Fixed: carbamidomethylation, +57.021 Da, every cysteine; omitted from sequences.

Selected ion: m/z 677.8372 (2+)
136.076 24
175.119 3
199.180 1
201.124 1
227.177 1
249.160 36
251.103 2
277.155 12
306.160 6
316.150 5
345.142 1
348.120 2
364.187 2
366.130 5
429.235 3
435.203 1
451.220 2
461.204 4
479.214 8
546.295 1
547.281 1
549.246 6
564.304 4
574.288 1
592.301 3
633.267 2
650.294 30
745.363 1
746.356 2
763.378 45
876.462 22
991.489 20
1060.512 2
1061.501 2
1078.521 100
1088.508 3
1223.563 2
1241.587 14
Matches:
#1 LYSDIITNEMR: 99%
Modifications: none | Elemental formula: C58H95N15O20S | Calculated mass: 1353.6599 Da | Precursor error: -0.0 ppm | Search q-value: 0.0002 | Source protein: M-phase phosphoprotein 6 (LOC113501013, A0A7E5WBI9) | Precursor neutral mass: 1353.660 Da
Labelled peaks:
- imm. Y, 136.076
- y1, 175.119
- internal II-28, 199.180
- internal II, 227.177
- a2, 249.160
- internal YS, 251.103
- b2, 277.155
- y2, 306.160
- internal SDI, 316.150
- internal TNE, 345.142
- internal YSD-18, 348.120
- b3, 364.187
- internal YSD, 366.130
- internal SDII, 429.235
- y3, 435.203
- a4, 451.220
- b4-18, 461.204
- b4, 479.214
- y4, 549.246
- a5, 564.304
- b5-18, 574.288
- b5, 592.301
- y5-17, 633.267
- y5, 650.294
- y6-18, 745.363
- y6-17, 746.356
- y6, 763.378
- y7, 876.462
- y8, 991.489
- y9-18, 1060.512
- y9-17, 1061.501
- y9, 1078.521
- y10-18, 1223.563
- y10, 1241.587

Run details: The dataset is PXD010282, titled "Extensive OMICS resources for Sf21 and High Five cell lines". Organisms in this study: Spodoptera frugiperda and Trichoplusia ni. Protein cleavage by trypsin. The peak lists were processed by MaxQuant, which moves fragments of known charge to their 1+ m/z.